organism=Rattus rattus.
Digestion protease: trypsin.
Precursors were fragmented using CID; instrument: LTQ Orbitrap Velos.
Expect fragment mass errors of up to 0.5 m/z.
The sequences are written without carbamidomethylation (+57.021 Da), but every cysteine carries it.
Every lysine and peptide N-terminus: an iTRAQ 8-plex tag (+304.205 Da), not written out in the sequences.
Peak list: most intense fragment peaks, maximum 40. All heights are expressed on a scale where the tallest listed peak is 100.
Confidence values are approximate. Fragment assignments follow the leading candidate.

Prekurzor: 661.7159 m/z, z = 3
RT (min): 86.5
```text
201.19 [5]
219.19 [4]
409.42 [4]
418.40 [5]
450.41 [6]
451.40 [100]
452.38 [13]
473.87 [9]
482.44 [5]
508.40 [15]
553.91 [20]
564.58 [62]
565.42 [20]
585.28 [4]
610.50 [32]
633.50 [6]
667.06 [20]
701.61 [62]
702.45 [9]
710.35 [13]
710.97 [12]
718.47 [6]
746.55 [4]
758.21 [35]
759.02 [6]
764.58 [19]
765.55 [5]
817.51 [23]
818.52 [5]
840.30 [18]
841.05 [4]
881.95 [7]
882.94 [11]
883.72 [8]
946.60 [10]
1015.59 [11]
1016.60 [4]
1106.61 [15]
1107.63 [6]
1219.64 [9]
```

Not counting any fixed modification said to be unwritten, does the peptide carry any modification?
None.

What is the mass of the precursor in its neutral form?
It is 1982.126 Da, since (m/z − 1.00728) × 3 gives that value.

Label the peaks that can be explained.
451.40 y1 | 701.61 b10-H2O 2+ | 564.58 y2 | 758.21 b11-H2O 2+ | 610.50 b8 2+ | 817.51 b5 | 667.06 b9 2+ | 553.91 b7 2+ | 565.42 y2 M+1 | 764.58 y4 | 1106.61 b7 | 452.38 y1 M+1 | 710.35 b10 2+ | 946.60 b6 | 1219.64 b8 | 473.87 b6 2+ | 718.47 b4 | 1107.63 b7 M+1 | 818.52 b5 M+1 | 765.55 y4 M+1 | 418.40 b1 | 409.42 b5 2+ | 746.55 y4-H2O

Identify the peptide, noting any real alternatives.
INDAVECLLSLK - confident

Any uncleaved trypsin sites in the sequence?
No, none.

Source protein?
Bifunctional glutamate/proline--tRNA ligase (Eprs1, A0A8I6GJ92, Rattus norvegicus), residues 857 to 868; it is shared, with other genes numbering 1.

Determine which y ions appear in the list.
y1, y2 and y4.

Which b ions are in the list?
b1, b4, b5, b6, b7, b8, b9 and b10.